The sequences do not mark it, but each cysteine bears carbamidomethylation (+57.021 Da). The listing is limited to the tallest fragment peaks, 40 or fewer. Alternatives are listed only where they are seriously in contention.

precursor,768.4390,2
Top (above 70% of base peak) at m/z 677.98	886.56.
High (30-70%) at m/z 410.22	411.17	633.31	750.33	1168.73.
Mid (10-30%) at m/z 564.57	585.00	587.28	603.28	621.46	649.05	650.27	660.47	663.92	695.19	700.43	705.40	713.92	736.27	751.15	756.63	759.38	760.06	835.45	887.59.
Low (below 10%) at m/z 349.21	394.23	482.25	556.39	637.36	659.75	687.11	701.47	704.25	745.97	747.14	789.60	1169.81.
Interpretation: [-17.0265]-QQKPGQPPKRLIY
Confidence: very high, 99%
Also possible: n/a
Modified residues: cyclisation to pyroglutamate on the N-terminus
Molecular formula: C71H114N20O18
Theoretical neutral mass: 1534.8620 Da
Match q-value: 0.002
Observed mass: 1534.863 Da
Residues the ladder does not order: Q1-Q2, P4-Q6, P8-K9, R10-L11
Fragment assignments: {"564.57": "y4", "789.60": "y6", "886.56": "y7", "1168.73": "y10", "585.00": "y10^2+", "649.05": "y11^2+", "621.46": "b11^2+", "677.98": "b12^2+", "633.31": "b6-NH3", "759.38": "prec-H2O^2+", "887.59": "y7 13C", "1169.81": "y10 13C"}

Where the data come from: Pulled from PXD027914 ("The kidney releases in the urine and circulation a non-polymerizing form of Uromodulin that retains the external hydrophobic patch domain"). Source organism: Homo sapiens. Conditions of this sample: method: Orbitrap Fusion Lumos, chymotrypsin digest, CID. Proteins were subjected to digestion with chymotrypsin. Fragmentation technique: CID. The fragment scans are low resolution (about ±0.5 m/z).